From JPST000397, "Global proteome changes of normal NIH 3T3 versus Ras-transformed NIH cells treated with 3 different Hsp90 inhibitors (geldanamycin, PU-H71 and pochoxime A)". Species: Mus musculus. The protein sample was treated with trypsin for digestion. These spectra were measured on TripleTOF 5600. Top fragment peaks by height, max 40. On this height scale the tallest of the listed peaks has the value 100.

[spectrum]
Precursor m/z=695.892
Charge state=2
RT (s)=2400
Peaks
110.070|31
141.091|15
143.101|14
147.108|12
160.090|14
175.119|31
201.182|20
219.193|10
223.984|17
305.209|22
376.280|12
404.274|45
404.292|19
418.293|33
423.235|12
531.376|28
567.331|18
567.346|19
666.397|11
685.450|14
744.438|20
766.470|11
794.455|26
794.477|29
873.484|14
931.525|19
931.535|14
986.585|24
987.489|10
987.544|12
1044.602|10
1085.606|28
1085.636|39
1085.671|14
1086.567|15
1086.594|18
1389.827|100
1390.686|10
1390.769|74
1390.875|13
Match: [iTRAQ8plex]-VIQDVLEDR
P(correct): 0.90
Mods: an iTRAQ 8-plex tag on the N-terminus | Formula: C53[13C]7H103N16[15N]O20 | Theoretical neutral mass: 1389.7770 Da | Bonds covered: 2 of 8 | Observed mass: 1389.769 Da | Order taken from the database: I2-D8
Ion assignments:
* 175.119 = y1
* 376.280 = a1
* 404.274 = b1